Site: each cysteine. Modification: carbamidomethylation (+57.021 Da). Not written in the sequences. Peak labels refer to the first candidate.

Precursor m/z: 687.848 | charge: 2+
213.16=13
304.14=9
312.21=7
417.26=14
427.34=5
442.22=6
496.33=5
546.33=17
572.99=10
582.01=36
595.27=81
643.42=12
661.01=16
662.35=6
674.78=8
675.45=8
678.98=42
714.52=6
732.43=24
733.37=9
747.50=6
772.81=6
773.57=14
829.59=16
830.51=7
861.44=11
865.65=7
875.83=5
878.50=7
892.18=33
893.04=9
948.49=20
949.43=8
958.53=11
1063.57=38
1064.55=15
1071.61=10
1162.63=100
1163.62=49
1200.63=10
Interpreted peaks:
* 304.14 = y2
* 417.26 = y3
* 546.33 = y4
* 732.43 = y5
* 861.44 = y6
* 948.49 = y7
* 1063.57 = y8
* 1162.63 = y9
* 582.01 = y9(2+)
* 213.16 = b2
* 312.21 = b3
* 427.34 = b4
* 643.42 = b6
* 829.59 = b7
* 958.53 = b8
* 1071.61 = b9
* 1200.63 = b10
* 714.52 = y5-18
* 572.99 = y9-18(2+)
* 496.33 = b5-18
* 678.98 = prec-18(2+)
* 733.37 = y5 isotope
* 830.51 = b7 isotope
* 949.43 = y7 isotope
* 1064.55 = y8 isotope
* 1163.62 = y9 isotope
Possible identities: {"IVVDSEWELER": "high, 99%"}
Modifications: none | Formula: C61H95N15O21 | Monoisotopic mass: 1373.6827 Da | Intensity explained: 70% | Backbone bonds with an ion: 9 of 10 | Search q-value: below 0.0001 | Organism: Eubacterium limosum | Measured neutral mass: 1373.681 Da | Stretches of unproven order: I1-V2

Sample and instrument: Source organism: Eubacterium limosum. Experimental condition: strain: ATCC 8486; material: cells; medium: defined medium with 50 mM proline betaine; treatment: growth substrate proline betaine. Protease: trypsin. Instrument for these spectra: Orbitrap Fusion. The fragment scans are low resolution (about ±0.5 m/z).